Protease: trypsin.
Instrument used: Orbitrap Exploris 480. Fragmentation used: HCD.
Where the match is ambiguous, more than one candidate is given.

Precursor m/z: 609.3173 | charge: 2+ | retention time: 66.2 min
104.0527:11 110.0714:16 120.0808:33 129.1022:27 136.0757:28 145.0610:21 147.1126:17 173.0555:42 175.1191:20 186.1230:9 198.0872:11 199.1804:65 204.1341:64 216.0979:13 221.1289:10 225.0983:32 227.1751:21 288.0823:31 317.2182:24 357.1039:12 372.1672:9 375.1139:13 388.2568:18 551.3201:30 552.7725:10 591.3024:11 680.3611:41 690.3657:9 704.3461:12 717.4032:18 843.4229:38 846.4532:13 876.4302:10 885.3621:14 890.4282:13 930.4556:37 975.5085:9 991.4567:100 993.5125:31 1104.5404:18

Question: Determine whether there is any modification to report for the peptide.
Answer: Yes, record deamidation on N3.

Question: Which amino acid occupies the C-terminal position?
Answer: Lysine [K].

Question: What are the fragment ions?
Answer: y1 +K (147.1126), y5 (591.3024), y6 +V (690.3657), y8 +GE (876.4302), y9 +N[Deamidated] (991.4567), y10 +L (1104.5404), y10(2+) (552.7725), b2 +IL (227.1751), y1-H2O (129.1022), a2 (199.1804)

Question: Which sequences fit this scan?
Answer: ILN[Deamidated]GEVTDEVK (prob. 0.99)